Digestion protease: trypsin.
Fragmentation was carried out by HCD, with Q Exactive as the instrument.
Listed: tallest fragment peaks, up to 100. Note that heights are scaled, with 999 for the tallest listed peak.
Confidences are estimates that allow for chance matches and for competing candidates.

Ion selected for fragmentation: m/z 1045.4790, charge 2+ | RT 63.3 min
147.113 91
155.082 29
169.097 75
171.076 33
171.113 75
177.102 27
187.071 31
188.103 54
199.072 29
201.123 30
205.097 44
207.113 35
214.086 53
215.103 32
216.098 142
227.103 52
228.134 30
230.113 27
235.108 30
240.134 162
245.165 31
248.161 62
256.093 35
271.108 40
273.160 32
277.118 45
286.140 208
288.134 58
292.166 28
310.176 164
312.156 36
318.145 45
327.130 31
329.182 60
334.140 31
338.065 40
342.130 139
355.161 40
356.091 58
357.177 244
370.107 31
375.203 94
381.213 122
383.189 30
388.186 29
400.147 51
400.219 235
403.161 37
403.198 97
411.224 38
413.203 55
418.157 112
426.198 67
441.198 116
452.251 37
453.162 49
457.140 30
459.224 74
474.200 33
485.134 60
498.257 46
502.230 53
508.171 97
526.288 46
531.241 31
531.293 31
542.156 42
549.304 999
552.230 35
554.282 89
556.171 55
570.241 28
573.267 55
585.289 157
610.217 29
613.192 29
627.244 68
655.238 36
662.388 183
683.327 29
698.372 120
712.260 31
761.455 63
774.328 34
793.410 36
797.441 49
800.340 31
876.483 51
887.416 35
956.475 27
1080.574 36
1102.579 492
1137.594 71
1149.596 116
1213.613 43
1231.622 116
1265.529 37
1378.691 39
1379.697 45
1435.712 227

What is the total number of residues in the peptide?
It has 19 residues.

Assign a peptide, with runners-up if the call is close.
AVDAC[Trioxidation]FGFEPEDVLPAAYK
Estimated confidence: 90%

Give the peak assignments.
y1	147.113
PA internal	169.097
b2	171.113
FG-CO internal	177.102
DA internal	187.071
FG internal	205.097
AY-CO internal	207.113
VD internal	215.103
EP internal	227.103
AY internal	235.108
PAA internal	240.134
FE internal	277.118
b3	286.140
y2-H2O	292.166
y2	310.176
a4	329.182
GFE internal	334.140
DAC[Trioxidation] internal	338.065
PED internal	342.130
C[Trioxidation]FG internal	356.091
b4	357.177
AC[Trioxidation]F internal	370.107
y3	381.213
PAAY internal	403.198
PEDV internal	441.198
y4	452.251
DAC[Trioxidation]F internal	485.134
b5	508.171
y5	549.304
PEDVL internal	554.282
a6	627.244
b6	655.238
y6	662.388
b7	712.260
y7	761.455
y8	876.483
y10	1102.579
y11-H2O	1213.613
y11	1231.622
y12	1378.691
y12 isotope	1379.697
y13	1435.712